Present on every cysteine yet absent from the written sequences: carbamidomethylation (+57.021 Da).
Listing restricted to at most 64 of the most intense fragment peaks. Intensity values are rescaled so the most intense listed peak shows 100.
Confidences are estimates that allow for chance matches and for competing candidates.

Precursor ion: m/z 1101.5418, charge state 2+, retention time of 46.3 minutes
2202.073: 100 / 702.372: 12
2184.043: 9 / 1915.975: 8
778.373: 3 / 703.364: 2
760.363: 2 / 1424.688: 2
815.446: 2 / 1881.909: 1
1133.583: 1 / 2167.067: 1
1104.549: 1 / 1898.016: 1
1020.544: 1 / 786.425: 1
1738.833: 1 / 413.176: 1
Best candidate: GSGTFTQVYQNGFLPEIESK
Certainty: 0.60
Close rivals: other [0.40]
Neutral mass: 2201.069 Da
Assigned peaks:
- 2202.073: p
- 702.372: y6
- 778.373: b8
- 760.363: b8-H2O
- 1424.688: y12
- 815.446: y7
- 1881.909: y16-H2O
- 1133.583: y10

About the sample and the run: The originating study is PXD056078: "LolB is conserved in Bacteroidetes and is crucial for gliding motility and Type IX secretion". Biological source: Flavobacterium johnsoniae. Digestion protease: trypsin. Which instrument? timsTOF Pro.